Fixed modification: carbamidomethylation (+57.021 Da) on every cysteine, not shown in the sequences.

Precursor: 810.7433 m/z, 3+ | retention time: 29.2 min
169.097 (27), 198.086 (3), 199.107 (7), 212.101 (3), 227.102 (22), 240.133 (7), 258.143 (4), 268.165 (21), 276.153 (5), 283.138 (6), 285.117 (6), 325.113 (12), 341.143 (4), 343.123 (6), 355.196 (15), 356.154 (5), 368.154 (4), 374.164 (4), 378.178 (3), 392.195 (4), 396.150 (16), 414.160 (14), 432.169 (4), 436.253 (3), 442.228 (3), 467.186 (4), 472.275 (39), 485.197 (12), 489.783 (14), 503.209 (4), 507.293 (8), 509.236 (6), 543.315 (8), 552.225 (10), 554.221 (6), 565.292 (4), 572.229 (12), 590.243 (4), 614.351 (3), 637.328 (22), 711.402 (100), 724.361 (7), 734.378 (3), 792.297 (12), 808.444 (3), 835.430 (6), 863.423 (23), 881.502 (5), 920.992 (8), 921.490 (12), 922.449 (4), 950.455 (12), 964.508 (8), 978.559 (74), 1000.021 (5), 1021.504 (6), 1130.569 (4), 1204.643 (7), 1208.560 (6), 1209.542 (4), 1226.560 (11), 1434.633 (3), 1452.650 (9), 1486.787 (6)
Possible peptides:
* ESGSAASPEKPANPEPAVPAAPVEK: 99%
Mods: none | Mass error: +0.3 ppm | Intensity explained: 77% | Bonds covered: 12 of 24 | Protein's organism: Toxoplasma gondii | Observed mass: 2429.208 Da | Order not fixed by the main ion series: E1-A5, P8-K10, P11-N13, P14-E15, A17-V18, P22-V23, E24-K25
Peaks accounted for:
169.097 27 internal PA
198.086 3 ?
199.107 7 internal PE-CO
212.101 3 internal NP
227.102 22 internal PE
240.133 7 internal PAA
258.143 4 y(2)-H2O
268.165 21 internal PAV
276.153 5 y(2)
283.138 6 internal PAN
285.117 6 ?
325.113 12 ?
341.143 4 internal NPE
343.123 6 b(4)-H2O
355.196 15 internal PEK
356.154 5 ?
368.154 4 ?
374.164 4 ?
378.178 3 ?
392.195 4 ?
396.150 16 ?
414.160 14 b(5)-H2O
432.169 4 b(5)
436.253 3 internal PAVPA
442.228 3 internal SPEK
467.186 4 ?
472.275 39 y(4)
485.197 12 b(6)-H2O
489.783 14 y(10) 2+
503.209 4 b(6)
507.293 8 internal PAVPAA
509.236 6 internal PANPE
543.315 8 y(5)
552.225 10 ?
554.221 6 ?
565.292 4 ?
572.229 12 b(7)-H2O
590.243 4 b(7)
614.351 3 y(6)
637.328 22 internal PEKPAN
711.402 100 y(7)
724.361 7 ?
734.378 3 ?
792.297 12 ?
808.444 3 ?
835.430 6 ?
863.423 23 ?
881.502 5 y(9)
920.992 8 y(18) 2+
921.490 12 y(18) 2+ iso1
922.449 4 ?
950.455 12 ?
964.508 8 y(19) 2+
978.559 74 y(10)
1000.021 5 y(20) 2+
1021.504 6 ?
1130.569 4 ?
1204.643 7 y(12)
1208.560 6 b(13)-H2O
1209.542 4 b(13)-NH3
1226.560 11 b(13)
1434.633 3 b(15)-H2O
1452.650 9 b(15)
1486.787 6 y(15)

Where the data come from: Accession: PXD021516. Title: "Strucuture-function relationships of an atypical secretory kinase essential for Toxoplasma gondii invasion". In terms of species, the sample is from Toxoplasma gondii GT1. The enzyme used for digestion was trypsin. Acquisition instrument: Q Exactive Plus.